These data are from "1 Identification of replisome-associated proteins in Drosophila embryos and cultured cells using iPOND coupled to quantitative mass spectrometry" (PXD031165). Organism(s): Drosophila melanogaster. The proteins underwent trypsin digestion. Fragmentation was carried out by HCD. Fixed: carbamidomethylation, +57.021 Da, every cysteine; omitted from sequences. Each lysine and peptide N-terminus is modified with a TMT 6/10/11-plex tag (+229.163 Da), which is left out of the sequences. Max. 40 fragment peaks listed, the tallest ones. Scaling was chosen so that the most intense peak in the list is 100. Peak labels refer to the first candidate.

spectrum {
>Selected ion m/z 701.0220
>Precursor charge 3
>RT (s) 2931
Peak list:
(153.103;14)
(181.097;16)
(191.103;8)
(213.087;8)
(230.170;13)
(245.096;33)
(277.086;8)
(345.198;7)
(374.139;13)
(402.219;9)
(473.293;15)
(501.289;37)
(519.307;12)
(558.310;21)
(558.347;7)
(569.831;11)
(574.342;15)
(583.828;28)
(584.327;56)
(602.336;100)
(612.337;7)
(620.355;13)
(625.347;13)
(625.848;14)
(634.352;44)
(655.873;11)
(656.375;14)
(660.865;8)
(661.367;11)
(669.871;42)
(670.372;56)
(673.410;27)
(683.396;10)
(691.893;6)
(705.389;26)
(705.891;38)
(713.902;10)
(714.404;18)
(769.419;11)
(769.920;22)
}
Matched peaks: y2 (191.10), b5++ (519.31), b6++ (583.83), b7++ (634.35), b8++ (669.87), b9++ (705.39), b10++ (769.42), b7-H2O++ (625.35), b8-H2O++ (660.87), internal PM[Oxidation]E (374.14), intact tag (230.17), b7-H2O++ isotope (625.85), b8-H2O++ isotope (661.37), b8++ isotope (670.37), b9++ isotope (705.89)
Sequence: GKYTEETAAQPM[Oxidation]ETA
Confidence in the match: 99%
Modifications: oxidation on M12 | Precursor mass error: -0.4 ppm